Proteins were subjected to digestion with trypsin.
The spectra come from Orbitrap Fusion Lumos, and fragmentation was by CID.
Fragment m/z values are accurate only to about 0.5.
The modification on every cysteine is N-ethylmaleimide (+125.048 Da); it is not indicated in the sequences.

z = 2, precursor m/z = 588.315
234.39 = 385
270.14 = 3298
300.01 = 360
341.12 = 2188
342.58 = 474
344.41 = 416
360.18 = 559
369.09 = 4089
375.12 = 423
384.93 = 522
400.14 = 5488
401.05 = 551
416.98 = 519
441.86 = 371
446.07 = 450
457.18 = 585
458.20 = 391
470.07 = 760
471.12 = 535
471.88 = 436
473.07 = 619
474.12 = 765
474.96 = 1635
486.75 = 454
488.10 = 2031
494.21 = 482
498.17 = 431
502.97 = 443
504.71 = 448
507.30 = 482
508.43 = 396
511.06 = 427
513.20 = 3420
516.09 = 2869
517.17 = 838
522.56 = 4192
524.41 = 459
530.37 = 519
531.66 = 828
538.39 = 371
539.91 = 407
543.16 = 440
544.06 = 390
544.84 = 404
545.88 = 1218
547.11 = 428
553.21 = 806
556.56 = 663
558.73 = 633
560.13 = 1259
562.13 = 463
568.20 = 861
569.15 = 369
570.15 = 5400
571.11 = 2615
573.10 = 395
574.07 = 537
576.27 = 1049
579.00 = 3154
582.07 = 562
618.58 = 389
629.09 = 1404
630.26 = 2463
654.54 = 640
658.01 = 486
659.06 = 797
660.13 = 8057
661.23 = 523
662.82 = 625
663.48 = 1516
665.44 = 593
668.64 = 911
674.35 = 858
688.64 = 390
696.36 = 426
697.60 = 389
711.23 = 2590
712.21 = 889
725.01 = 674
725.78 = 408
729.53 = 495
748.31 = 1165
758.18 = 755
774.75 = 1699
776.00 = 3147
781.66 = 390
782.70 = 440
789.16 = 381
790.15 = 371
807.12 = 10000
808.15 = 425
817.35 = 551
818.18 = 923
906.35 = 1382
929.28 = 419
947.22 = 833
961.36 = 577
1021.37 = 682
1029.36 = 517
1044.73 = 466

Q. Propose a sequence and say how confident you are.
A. PGDVFFLPAGR 99%

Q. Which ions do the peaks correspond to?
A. 270.14: b3 | 341.12: a4 | 369.09: b4 | 400.14: y4 | 401.05: y4 M+1 | 488.10: a5 | 498.17: b5-H2O | 513.20: y5 | 516.09: b5 | 517.17: b5 M+1 | 579.00: precursor-H2O(2+) | 660.13: y6 | 661.23: y6 M+1 | 748.31: a7 | 758.18: b7-H2O | 807.12: y7 | 808.15: y7 M+1 | 906.35: y8 | 1021.37: y9

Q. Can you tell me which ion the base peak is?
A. For m/z 807.12, the assignment is y7: the last 7 residues (FFLPAGR), charge 1+.

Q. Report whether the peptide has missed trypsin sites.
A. The peptide contains none.